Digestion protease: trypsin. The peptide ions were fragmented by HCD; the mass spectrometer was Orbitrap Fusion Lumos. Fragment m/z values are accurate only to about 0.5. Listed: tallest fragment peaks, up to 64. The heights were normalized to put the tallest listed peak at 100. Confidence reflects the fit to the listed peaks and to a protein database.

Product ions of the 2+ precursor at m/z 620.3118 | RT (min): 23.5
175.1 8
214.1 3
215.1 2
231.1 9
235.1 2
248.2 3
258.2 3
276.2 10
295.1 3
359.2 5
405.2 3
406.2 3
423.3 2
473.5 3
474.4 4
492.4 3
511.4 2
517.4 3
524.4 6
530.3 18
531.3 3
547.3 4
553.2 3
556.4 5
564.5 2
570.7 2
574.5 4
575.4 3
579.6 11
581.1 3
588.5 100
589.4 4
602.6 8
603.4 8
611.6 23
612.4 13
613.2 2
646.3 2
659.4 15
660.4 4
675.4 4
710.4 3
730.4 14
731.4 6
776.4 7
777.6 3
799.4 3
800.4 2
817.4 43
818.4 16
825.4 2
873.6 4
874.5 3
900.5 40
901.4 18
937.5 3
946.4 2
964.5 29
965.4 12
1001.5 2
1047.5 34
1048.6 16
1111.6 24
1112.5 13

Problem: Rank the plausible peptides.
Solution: KFM[Oxidation]SAEGGLQR - 99%

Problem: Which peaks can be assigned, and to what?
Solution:
y_1 175.1
a_2 248.2
b_2-H2O 258.2
b_2 276.2
b_3-H2O 405.2
b_3-NH3 406.2
b_3 423.3
y_4 473.5
b_4-H2O 492.4
y_5 530.3
y_5 isotope 531.3
y_10++ 556.4
p-H2O++ 611.6
y_6 659.4
y_6 isotope 660.4
b_6 710.4
y_7 730.4
y_7 isotope 731.4
y_8-H2O 799.4
y_8 817.4
y_8 isotope 818.4
b_9 937.5
y_9-H2O 946.4
y_9 964.5
y_9 isotope 965.4
b_10-H2O 1047.5
b_10-H2O isotope 1048.6
y_10 1111.6
y_10 isotope 1112.5

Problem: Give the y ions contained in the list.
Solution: y1, y4, y5, y6, y7, y8, y9 and y10.

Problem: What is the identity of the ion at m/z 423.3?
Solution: The peak at m/z 423.3 is b_3: the first 3 residues (KFM), charge 1+.

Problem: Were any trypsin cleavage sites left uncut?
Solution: Missed cleavages: 1; C-terminal to K1.

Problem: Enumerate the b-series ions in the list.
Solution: b2, b3, b6 and b9.